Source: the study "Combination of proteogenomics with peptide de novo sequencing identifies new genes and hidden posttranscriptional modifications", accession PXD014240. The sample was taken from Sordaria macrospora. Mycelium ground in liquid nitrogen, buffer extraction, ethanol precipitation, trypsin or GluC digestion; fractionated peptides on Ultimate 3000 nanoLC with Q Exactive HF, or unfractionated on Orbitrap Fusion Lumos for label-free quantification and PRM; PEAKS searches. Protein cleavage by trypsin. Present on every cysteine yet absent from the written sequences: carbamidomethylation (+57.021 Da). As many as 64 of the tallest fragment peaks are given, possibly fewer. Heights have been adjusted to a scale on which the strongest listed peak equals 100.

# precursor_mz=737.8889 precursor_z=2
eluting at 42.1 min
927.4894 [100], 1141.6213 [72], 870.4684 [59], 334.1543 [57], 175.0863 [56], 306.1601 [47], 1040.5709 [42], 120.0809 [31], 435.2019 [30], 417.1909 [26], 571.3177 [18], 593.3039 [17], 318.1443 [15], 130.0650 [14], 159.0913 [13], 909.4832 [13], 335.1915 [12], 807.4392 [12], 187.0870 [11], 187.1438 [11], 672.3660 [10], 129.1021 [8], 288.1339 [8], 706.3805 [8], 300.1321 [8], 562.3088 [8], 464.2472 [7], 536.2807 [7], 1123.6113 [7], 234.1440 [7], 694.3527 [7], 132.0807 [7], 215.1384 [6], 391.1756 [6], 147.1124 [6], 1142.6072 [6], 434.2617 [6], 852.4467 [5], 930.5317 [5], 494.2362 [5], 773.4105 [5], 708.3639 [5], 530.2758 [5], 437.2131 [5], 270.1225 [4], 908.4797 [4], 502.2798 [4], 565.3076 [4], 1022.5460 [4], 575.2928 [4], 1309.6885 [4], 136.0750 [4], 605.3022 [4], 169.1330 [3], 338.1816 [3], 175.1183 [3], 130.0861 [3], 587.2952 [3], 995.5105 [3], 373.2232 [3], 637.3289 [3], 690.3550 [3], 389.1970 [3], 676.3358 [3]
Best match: FWTLGPTTHVTSK, confident
PTMs: none
Elemental formula: C69H103N17O19
Share of listed intensity explained: 74%
Cleavages seen: 11 of 12
From protein: Nucleoporin NUP82 (SMACR_05282, A0A8S8ZLS3)
Observed mass: 1473.763 Da
Residues the ladder does not order: F1-W2
Peak labels: y1 +K 147.1124, y2 +S 234.1440, y3 +T 335.1915, y4 +V 434.2617, y5 +H 571.3177, y6 +T 672.3660, y7 +T 773.4105, y8 +P 870.4684, y9 +G 927.4894, y9^2 464.2472, y10 +L 1040.5709, y11 +T 1141.6213, b2 +FW 334.1543, b3 +T 435.2019, b5 +LG 605.3022, y1-H2O 129.1021, y1-NH3 130.0861, y9-H2O 909.4832, y11-H2O 1123.6113, y11-H2O^2 562.3088, y12-H2O 1309.6885, b3-H2O 417.1909, b4-H2O 530.2758, b5-H2O 587.2952, a2 306.1601, TL-CO internal 187.1438, TL internal 215.1384, WT-H2O internal 270.1225, WT internal 288.1339, THV internal 338.1816, PTTH internal 437.2131, PTTHV internal 536.2807, PTTHVT internal 637.3289, imm(F) 120.0809, imm(W) 159.0913